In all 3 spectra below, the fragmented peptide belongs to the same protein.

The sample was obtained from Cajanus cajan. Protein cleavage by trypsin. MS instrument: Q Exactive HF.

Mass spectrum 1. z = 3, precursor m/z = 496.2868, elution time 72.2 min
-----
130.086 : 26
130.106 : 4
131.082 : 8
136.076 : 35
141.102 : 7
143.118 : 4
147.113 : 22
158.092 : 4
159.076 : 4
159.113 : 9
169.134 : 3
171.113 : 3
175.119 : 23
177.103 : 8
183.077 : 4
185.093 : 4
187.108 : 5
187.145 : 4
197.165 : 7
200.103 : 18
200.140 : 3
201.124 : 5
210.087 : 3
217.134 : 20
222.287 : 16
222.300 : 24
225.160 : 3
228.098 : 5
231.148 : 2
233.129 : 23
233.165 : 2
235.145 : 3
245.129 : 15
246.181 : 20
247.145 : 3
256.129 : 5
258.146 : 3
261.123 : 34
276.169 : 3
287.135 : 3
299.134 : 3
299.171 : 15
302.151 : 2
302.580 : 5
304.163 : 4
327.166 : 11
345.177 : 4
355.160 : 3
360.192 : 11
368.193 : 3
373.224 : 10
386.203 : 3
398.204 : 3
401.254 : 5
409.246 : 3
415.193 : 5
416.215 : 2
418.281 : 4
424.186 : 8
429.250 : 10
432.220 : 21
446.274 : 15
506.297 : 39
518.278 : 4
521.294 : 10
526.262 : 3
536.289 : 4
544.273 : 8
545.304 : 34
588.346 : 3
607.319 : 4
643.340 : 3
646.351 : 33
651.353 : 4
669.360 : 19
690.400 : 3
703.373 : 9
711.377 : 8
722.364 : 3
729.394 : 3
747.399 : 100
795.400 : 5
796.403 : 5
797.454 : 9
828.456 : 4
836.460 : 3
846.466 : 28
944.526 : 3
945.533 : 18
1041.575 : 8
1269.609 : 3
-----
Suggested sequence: KLGFPFKYPYVK - 99%
Explained peaks: y(1)-NH3 (130.09); Imm-Y (136.08); b(3)-H2O++ (141.10); y(1) (147.11); b(2)-NH3 (225.16); y(2) (246.18); internal GFP (302.15); internal PYV (360.19); internal PFK (373.22); y(3) (409.25); a(4) (418.28); internal YPY (424.19); b(4)-NH3 (429.25); b(4) (446.27); y(4) (506.30); y(8)++ (521.29); internal PFKY (536.29); y(5) (669.36); b(6) (690.40); internal PFKYPY (796.40); y(6) (797.45); y(7) (944.53); y(8) (1041.58)
Likely interfering peptide: ASSVAQVVTTLQER [z=3] - b(2) (159.08); y(1) (175.12); y(2) (304.16); b(4) (345.18); b(5) (416.22); y(3) (432.22); b(6) (544.27); y(4) (545.30); b(7) (643.34); y(5) (646.35); y(6) (747.40); y(7) (846.47); y(8) (945.53)

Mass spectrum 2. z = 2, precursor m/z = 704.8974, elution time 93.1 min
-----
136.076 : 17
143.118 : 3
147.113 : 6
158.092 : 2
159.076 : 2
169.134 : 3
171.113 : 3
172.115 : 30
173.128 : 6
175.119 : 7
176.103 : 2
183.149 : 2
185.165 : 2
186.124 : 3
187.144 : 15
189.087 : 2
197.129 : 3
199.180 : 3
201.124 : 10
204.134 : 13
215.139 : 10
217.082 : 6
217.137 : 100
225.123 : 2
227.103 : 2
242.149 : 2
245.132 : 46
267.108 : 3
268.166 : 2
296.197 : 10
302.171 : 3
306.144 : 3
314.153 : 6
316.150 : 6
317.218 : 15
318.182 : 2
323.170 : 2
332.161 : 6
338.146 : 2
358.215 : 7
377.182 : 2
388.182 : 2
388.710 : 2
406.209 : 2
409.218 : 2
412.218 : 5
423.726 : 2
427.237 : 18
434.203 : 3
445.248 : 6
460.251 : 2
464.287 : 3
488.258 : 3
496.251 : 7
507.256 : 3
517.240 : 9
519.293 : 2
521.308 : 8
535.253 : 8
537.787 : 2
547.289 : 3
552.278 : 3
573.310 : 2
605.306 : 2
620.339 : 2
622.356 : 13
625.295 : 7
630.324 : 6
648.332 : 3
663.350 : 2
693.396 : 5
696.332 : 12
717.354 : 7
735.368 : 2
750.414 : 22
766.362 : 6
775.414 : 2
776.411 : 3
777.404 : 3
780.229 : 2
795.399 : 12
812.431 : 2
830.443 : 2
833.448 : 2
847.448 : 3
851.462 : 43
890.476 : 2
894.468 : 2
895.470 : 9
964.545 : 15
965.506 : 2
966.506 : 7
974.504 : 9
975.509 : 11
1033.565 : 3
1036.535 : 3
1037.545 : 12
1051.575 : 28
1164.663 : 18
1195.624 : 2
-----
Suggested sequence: MIISITGATGFIGK - 99%
Explained peaks: internal IG-CO (143.12); y(1) (147.11); internal TG (159.08); internal IG (171.11); internal IS-CO (173.13); y(2)-H2O (186.12); internal IT-CO (187.14); internal IT-H2O (197.13); internal IS (201.12); y(2) (204.13); internal IT (215.14); a(2) (217.14); b(2) (245.13); internal SIT (302.17); internal TGF (306.14); y(3) (317.22); internal GFI (318.18); b(3) (358.22); internal ATGF (377.18); b(4)-H2O (427.24); b(4) (445.25); y(4) (464.29); y(5) (521.31); y(6) (622.36); y(7) (693.40); y(8) (750.41); y(9)-H2O (833.45); y(9) (851.46); y(10) (964.55); y(11)-H2O (1033.57); y(11) (1051.58); y(12) (1164.66)

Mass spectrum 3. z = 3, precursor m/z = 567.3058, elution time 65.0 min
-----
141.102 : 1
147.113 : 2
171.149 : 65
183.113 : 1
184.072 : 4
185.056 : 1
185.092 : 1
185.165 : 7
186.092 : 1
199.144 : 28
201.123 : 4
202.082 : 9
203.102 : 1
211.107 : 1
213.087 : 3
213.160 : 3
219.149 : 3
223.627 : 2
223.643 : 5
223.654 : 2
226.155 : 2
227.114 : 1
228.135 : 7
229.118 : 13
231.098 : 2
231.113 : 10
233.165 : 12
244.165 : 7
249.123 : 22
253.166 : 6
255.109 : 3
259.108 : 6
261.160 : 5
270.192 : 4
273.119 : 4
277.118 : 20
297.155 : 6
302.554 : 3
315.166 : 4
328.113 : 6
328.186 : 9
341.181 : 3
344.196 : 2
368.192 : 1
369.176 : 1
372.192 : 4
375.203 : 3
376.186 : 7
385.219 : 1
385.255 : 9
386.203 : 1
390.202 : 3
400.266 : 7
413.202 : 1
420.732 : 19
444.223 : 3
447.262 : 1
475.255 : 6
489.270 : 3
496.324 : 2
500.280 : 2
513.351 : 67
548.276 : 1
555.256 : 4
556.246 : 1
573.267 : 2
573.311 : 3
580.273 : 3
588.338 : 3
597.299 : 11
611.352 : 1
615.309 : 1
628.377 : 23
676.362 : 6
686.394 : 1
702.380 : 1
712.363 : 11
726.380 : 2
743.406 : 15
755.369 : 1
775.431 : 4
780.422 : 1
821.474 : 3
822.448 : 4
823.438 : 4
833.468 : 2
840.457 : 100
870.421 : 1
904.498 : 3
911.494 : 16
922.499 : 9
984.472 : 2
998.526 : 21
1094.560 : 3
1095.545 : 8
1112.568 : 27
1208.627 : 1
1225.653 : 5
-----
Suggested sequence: VVEFINSAPDDIRPK - 99%
Explained peaks: y(1) (147.11); a(2) (171.15); internal NS-H2O (184.07); internal PD-CO (185.09); b(2) (199.14); internal VE-CO (201.12); internal NS (202.08); internal VE-H2O (211.11); internal PD (213.09); y(2)-H2O (226.16); internal IN (228.14); internal VE (229.12); internal FI-CO (233.17); y(2) (244.17); internal EF-CO (249.12); internal NSA-H2O (255.11); internal EF-H2O (259.11); internal FI (261.16); internal IR (270.19); internal NSA (273.12); internal EF (277.12); internal INS-H2O (297.16); internal INS (315.17); internal PDD (328.11); b(3) (328.19); internal EFI-H2O (372.19); internal FIN (375.20); internal VEF (376.19); internal DIR (385.22); internal INSA (386.20); internal EFI (390.20); y(3) (400.27); y(7)++ (420.73); a(4) (447.26); b(4) (475.26); internal VEFI (489.27); y(4)-NH3 (496.32); y(4) (513.35); y(10)-NH3++ (548.28); b(5) (588.34); internal PDDIR (597.30); y(5)-NH3 (611.35); y(5) (628.38); b(6) (702.38); y(6)-NH3 (726.38); y(6) (743.41); y(7)-H2O (822.45); y(7)-NH3 (823.44); y(7) (840.46); y(8) (911.49); y(9) (998.53); y(10)-H2O (1094.56); y(10)-NH3 (1095.55); y(10) (1112.57); y(11)-NH3 (1208.63); y(11) (1225.65)

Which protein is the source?
Epimerase family protein slr1223 family (KK1_021901, A0A151TMM2).

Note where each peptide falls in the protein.
MIISITGATGFIGK (1-14), VVEFINSAPDDIRPK (98-112), KLGFPFKYPYVK (283-294).

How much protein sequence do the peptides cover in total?
Coverage = 41/302 residues = 14%.